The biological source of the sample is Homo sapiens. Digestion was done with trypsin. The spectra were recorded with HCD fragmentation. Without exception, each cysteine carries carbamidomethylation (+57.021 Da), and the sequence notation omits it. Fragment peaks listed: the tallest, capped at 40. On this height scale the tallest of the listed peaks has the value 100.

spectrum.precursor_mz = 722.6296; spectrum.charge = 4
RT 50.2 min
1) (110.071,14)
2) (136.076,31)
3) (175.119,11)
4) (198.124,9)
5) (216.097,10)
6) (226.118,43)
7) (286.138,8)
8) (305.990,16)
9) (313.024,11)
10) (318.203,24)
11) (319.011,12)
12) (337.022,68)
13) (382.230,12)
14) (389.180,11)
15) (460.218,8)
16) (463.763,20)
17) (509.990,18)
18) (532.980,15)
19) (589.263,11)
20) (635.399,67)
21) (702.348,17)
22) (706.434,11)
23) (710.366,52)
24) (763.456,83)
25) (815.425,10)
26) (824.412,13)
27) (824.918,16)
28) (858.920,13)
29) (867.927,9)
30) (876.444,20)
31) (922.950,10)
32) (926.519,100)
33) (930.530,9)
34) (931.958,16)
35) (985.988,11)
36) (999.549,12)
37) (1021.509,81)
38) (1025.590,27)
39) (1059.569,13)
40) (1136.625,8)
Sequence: PQYAEILLAHPDAPMSQVYGAPHLLR, probability 0.99
Elemental formula: C132H203N35O36S
Monoisotopic mass: 2886.4851 Da
Precursor mass error: +1.5 ppm
Bonds covered: 17 of 25
Protein's organism: Homo sapiens
Stretches of unproven order: P1-Q2, L8-A9, P11-A13, P14-M15, P22-L25
Interpreted peaks: 175.119 (y1), 635.399 (y5), 318.203 (y5²⁺), 706.434 (y6), 763.456 (y7), 382.230 (y7²⁺), 926.519 (y8), 463.763 (y8²⁺), 1025.590 (y9), 876.444 (y16²⁺), 226.118 (b2), 389.180 (b3), 460.218 (b4), 589.263 (b5), 702.348 (b6), 815.425 (b7), 999.549 (b9), 710.366 (b13²⁺), 824.412 (b15²⁺), 867.927 (b16²⁺), 931.958 (b17²⁺), 858.920 (b16-H2O²⁺), 922.950 (b17-H2O²⁺), 198.124 (a2), 216.097 (int SQ), 110.071 (imm(H)), 136.076 (imm(Y)), 824.918 (b15²⁺ isotope)